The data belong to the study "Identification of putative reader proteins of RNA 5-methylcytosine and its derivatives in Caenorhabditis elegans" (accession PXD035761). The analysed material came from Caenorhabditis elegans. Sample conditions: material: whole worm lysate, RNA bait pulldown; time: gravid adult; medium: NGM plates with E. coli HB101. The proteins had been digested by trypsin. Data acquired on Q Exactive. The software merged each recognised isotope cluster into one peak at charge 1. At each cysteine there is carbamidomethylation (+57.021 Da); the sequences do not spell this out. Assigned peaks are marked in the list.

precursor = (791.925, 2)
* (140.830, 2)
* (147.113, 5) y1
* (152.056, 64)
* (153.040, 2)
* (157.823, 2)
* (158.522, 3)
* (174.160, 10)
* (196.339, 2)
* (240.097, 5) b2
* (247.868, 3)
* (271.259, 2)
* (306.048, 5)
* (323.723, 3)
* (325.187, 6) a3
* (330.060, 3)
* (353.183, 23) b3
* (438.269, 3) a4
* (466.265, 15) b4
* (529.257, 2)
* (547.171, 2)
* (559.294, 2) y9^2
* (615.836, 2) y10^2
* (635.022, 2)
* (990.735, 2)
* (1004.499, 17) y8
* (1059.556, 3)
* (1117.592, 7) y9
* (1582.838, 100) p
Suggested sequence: [Gln->pyro-Glu]-QQIIIEEDRNTIK (90%)
Mods: cyclisation to pyroglutamate on the N-terminus | Monoisotopic mass: 1581.8362 Da | Cleavages seen: 5 of 12 | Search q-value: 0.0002 | Source protein: Vacuolar protein sorting-associated protein 11 homolog (vps-11, Q09600) | Taxon: Caenorhabditis elegans | Measured neutral mass: 1581.835 Da